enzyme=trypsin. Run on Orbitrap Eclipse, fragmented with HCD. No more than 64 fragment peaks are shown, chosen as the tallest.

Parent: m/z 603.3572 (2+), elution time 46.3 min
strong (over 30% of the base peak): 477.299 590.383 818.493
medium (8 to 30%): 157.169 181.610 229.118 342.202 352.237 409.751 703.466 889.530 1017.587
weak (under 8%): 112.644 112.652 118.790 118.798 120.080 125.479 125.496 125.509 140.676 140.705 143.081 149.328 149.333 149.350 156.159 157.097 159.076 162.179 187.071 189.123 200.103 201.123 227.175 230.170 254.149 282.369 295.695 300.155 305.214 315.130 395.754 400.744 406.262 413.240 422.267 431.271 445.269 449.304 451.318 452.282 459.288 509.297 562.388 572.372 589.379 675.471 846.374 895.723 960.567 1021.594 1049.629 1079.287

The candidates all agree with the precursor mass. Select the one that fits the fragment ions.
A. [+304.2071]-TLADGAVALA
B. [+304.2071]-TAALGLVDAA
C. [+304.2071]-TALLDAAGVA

C
Matched b and y ion counts: 2 for A, 2 for B and 9 for C.

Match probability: 0.99
Fragment matches: y2 (189.123), b1 (406.262), b2 (477.299), b3 (590.383), b4 (703.466), b5 (818.493), b6 (889.530), b7 (960.567), b8 (1017.587), b2-H2O (459.288), b3-H2O (572.372), a2 (449.304), a3 (562.388), a4 (675.471), AA internal (143.081), GV internal (157.097), DA-CO internal (159.076), DA internal (187.071), AAG internal (200.103), LD-CO internal (201.123), LL internal (227.175), LD internal (229.118), LDA internal (300.155), DAAG internal (315.130), LLD internal (342.202), ALLD internal (413.240), whole tag (305.214)